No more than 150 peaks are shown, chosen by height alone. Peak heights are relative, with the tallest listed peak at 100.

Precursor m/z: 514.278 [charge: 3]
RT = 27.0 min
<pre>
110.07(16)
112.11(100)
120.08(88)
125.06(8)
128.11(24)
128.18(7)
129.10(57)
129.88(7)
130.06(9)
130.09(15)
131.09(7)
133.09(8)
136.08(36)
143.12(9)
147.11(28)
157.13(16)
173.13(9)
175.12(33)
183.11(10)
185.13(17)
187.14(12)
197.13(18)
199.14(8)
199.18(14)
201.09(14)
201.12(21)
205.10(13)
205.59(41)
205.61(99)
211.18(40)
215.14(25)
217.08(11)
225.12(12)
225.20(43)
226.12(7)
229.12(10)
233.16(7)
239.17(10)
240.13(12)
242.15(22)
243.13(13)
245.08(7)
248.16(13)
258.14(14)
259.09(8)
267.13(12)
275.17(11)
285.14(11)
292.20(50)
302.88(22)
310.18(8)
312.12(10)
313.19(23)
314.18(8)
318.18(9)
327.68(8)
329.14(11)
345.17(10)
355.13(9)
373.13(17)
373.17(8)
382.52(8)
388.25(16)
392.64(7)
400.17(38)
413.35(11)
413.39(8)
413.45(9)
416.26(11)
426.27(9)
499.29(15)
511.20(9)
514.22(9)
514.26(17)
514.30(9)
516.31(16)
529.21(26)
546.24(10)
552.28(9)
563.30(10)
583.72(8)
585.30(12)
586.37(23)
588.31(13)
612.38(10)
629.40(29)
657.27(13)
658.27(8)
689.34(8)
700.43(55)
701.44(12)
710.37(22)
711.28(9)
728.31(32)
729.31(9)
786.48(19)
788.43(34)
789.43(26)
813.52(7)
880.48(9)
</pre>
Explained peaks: a1 = 128.11 | y1-H2O = 129.10 | y1-NH3 = 130.09 | y1 = 147.11 | y2-NH3 = 258.14 | b2-H2O = 267.13 | y2 = 275.17 | b2 = 285.14 | int. QAL = 313.19 | int. DEQ-H2O = 355.13 | int. DEQ = 373.13 | y3 = 388.25 | b3 = 400.17 | int. LALQ = 426.27 | y4-NH3 = 499.29 | b4-H2O = 511.20 | y4 = 516.31 | b4 = 529.21 | y5 = 629.40 | b5 = 657.27 | b5 isotope = 658.27 | y6 = 700.43 | y6 isotope = 701.44 | b6-NH3 = 711.28 | b6 = 728.31 | b6 isotope = 729.31 | y7 = 813.52
Candidate: [+42.0106]-IEDEQALALQLQK (0.85)
Theoretical neutral mass: 1539.8144 Da
Share of listed intensity explained: 29%
Protein match: Myosin-6 (Myh6, Q02566)
Measured neutral mass: 1539.812 Da
Order taken from the database: I1-E2

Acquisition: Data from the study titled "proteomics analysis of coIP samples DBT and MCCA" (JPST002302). The sample originates from Mus musculus. Sample conditions: treatment: IgG control pull-down. Proteolysis was carried out with trypsin. Recorded with HCD fragmentation (instrument: Q Exactive).